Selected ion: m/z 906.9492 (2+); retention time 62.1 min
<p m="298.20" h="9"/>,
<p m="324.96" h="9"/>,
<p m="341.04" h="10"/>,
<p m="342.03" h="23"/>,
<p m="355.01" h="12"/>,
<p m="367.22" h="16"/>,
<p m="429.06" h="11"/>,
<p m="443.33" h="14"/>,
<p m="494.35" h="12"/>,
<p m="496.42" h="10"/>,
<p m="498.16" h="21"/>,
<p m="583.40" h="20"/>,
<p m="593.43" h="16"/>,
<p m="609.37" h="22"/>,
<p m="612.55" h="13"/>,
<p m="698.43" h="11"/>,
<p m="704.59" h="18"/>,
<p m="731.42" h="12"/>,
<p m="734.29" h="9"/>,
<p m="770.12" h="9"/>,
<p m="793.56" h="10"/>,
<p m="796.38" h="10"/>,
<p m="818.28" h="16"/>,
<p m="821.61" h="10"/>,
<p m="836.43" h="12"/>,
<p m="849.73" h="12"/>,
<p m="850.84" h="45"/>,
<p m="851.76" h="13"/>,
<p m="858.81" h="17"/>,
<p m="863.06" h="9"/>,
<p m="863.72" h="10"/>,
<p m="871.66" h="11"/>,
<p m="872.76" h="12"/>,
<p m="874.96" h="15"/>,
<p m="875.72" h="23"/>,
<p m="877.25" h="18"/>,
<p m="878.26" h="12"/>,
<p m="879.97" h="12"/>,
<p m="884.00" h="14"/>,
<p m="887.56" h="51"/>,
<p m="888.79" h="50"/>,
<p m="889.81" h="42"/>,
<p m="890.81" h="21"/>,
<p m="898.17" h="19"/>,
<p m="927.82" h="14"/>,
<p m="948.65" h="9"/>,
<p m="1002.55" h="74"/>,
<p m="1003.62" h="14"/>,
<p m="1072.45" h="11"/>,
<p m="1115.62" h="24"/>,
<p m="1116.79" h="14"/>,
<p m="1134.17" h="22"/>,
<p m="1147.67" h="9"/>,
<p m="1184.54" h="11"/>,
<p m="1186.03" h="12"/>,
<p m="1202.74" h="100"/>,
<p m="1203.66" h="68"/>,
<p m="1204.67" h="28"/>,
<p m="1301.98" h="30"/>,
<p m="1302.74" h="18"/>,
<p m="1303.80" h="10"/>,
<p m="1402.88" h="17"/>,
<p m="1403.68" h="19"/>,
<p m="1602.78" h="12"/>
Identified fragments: y(3) = 367.22 | b(5)-H2O = 494.35 | y(4) = 496.42 | a(6) = 583.40 | b(6)-H2O = 593.43 | y(5) = 609.37 | b(7) = 698.43 | b(8)-H2O = 793.56 | y(15)++ = 850.84 | y(7) = 887.56 | precursor-H2O++ = 898.17 | y(8) = 1002.55 | y(8) iso1 = 1003.62 | y(9) = 1115.62 | y(9) iso1 = 1116.79 | y(10) = 1202.74 | y(10) iso1 = 1203.66 | y(11) = 1301.98 | y(12) = 1402.88 | y(14) = 1602.78
Putative peptide: LPAETVSIDYDLEYGK (prob. 0.99)
Mods: none
Calculated mass: 1811.8829 Da
Intensity explained: 46%
Cleavages seen: 11 of 15
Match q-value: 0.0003
Observed mass: 1811.884 Da
Order not fixed by the main ion series: A3-E4, Y10-D11, Y14-K16

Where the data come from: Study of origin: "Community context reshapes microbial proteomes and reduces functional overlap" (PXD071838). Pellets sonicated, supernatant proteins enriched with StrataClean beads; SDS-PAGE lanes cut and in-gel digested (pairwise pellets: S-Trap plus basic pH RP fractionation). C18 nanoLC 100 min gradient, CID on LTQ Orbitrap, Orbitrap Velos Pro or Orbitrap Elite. Enzyme used for proteolysis: trypsin. The spectra were recorded with CID fragmentation. The fragment scans are low resolution (about ±0.5 m/z).